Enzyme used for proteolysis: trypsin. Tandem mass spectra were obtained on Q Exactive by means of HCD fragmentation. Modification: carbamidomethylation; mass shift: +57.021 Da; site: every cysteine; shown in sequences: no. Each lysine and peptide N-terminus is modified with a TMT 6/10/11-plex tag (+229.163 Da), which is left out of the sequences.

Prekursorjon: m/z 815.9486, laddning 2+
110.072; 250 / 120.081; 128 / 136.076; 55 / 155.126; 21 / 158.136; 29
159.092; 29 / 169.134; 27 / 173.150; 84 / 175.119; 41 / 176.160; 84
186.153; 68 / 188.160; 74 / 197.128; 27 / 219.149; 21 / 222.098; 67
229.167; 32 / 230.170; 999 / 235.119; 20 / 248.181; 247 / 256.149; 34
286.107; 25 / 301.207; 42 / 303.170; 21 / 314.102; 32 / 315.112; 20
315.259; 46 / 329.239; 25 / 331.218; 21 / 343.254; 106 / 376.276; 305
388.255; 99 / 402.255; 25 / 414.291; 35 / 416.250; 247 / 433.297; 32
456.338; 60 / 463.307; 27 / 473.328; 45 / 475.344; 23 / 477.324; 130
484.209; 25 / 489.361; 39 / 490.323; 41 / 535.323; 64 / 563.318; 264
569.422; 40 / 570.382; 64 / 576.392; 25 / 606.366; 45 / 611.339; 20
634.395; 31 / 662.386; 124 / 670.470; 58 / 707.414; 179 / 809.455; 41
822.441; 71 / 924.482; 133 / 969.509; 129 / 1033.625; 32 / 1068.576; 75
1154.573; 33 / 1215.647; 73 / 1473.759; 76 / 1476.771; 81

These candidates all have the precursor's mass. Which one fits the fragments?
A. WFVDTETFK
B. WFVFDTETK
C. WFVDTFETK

Candidate B, WFVFDTETK. Matched b and y ion counts: 7 for A, 14 for B and 10 for C.

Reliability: 99%
Interpreted peaks:
* 120.081 = immonium F
* 159.092 = immonium W
* 230.170 = tag ion
* 376.276 = y1
* 388.255 = a1
* 416.250 = b1
* 477.324 = y2
* 535.323 = a2
* 563.318 = b2
* 606.366 = y3
* 634.395 = a3
* 662.386 = b3
* 707.414 = y4
* 809.455 = b4
* 822.441 = y5
* 924.482 = b5
* 969.509 = y6
* 1068.576 = y7
* 1154.573 = b7
* 1215.647 = y8